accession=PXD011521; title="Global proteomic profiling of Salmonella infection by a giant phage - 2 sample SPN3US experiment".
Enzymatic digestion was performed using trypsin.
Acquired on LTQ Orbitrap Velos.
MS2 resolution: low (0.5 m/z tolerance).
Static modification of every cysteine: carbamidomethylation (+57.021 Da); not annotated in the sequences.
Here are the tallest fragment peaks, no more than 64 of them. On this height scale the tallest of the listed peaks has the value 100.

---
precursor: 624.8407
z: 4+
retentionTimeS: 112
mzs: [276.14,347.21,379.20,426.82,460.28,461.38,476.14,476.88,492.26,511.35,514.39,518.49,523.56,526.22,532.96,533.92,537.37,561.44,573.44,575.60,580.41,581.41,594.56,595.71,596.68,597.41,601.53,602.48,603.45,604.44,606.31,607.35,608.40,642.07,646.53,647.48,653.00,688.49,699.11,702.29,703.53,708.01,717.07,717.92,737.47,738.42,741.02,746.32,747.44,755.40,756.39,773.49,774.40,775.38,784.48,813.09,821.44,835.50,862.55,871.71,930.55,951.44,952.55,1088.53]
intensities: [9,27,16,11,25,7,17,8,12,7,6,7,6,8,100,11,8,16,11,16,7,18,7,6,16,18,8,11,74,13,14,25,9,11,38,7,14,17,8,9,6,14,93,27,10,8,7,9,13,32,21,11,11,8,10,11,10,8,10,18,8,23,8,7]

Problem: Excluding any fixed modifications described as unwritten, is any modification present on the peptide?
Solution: No, there is none to report.

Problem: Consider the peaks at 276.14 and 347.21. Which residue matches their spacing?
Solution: The interval measures 71.07 and matches alanine (A), residue mass 71.04.

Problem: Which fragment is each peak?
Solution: y2 = 276.14 | y3 = 347.21 | y4 = 460.28 | y5 = 573.44 | y7 = 835.50 | y10^2+ = 603.45 | y11^2+ = 653.00 | y13^2+ = 717.07 | y14^2+ = 773.49 | y16^2+ = 871.71 | b7 = 755.40 | b9 = 951.44 | b10^2+ = 532.96 | b11^2+ = 561.44 | b13^2+ = 646.53 | y13-H2O^2+ = 708.01 | b7-H2O = 737.47 | y6 or y12^2+ = 688.49 | y4 M+1 = 461.38 | b9 M+1 = 952.55

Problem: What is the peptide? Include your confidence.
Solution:
1. LQESSPLPVLGAVPWSFDLIATR: 99%

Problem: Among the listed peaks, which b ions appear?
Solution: b7, b9, b10, b11 and b13.

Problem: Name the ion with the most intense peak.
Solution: That's b10^2+ at m/z 532.96, in other words the first 10 residues (LQESSPLPVL), charge 2+.

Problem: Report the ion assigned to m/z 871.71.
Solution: You are looking at y16^2+ at m/z 871.71, which corresponds to the last 16 residues (PVLGAVPWSFDLIATR), charge 2+.

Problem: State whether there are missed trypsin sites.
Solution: No site was missed.